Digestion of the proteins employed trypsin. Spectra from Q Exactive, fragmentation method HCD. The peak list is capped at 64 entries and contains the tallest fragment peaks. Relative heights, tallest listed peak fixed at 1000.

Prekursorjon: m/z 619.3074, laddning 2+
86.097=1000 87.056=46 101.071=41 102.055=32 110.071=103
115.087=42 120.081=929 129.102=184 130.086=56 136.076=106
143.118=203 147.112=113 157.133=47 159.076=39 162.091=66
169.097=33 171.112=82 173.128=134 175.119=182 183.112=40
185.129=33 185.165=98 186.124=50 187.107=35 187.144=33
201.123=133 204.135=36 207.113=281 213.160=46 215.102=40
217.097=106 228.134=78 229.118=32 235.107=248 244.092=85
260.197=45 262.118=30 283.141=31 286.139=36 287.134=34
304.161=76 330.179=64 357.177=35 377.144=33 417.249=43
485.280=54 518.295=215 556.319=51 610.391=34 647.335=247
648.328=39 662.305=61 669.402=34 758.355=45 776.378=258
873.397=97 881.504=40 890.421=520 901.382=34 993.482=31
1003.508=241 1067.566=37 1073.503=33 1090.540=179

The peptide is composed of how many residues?
A total of 10 residues.

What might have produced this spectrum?
FSLNEETIER (confident, 99%)

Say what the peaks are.
175.119 is y1 | 304.161 is y2 | 417.249 is y3 | 518.295 is y4 | 647.335 is y5 | 776.378 is y6 | 890.421 is y7 | 1003.508 is y8 | 1090.540 is y9 | 235.107 is b2 | 287.134 is y2-NH3 | 873.397 is y7-NH3 | 1073.503 is y9-NH3 | 217.097 is b2-H2O | 330.179 is b3-H2O | 207.113 is a2 | 173.128 is int SL-CO | 183.112 is int SL-H2O | 201.123 is int SL | 228.134 is int LN | 244.092 is int NE | 357.177 is int LNE | 86.097 is imm. L/I | 87.056 is imm. N | 102.055 is imm. E | 120.081 is imm. F